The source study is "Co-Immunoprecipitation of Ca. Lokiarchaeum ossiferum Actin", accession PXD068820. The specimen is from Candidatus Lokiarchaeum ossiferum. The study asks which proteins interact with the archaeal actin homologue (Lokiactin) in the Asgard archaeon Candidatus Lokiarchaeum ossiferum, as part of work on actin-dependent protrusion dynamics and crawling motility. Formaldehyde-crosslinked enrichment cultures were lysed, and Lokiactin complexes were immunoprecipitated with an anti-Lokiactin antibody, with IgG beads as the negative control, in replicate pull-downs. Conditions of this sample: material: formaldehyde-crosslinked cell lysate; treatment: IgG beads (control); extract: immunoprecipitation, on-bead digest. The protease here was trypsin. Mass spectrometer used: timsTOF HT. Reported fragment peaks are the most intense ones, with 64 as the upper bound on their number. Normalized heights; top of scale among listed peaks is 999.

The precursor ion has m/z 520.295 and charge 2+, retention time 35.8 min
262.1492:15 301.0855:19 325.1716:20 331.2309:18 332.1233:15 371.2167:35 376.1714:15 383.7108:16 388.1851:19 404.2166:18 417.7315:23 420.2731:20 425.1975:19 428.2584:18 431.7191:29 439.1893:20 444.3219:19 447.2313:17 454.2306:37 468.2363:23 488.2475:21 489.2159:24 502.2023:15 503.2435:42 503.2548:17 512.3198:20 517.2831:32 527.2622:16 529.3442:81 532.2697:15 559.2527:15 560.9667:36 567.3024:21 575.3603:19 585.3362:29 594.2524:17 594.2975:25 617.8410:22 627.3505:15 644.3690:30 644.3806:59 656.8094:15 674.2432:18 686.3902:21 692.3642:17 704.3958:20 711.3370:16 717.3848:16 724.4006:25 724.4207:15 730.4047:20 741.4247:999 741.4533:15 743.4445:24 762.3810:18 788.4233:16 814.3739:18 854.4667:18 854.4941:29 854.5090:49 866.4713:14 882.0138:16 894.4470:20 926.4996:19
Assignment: ANIPDQIIR
Confidence: probable, 90%
Mods: none | Theoretical neutral mass: 1038.5822 Da | Backbone bonds with an ion: 4 of 8 | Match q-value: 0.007 | Organism: Candidatus Lokiarchaeum | Neutral mass: 1038.575 Da | Residues whose order the peaks leave open: A1-N2, Q6-R9
Assigned peaks:
741.42	y6
529.34	y4
854.51	y7
454.23	IPDQ internal
371.22	y6++
644.37	y5
724.40	y6-NH3
512.32	y4-NH3
627.35	y5-NH3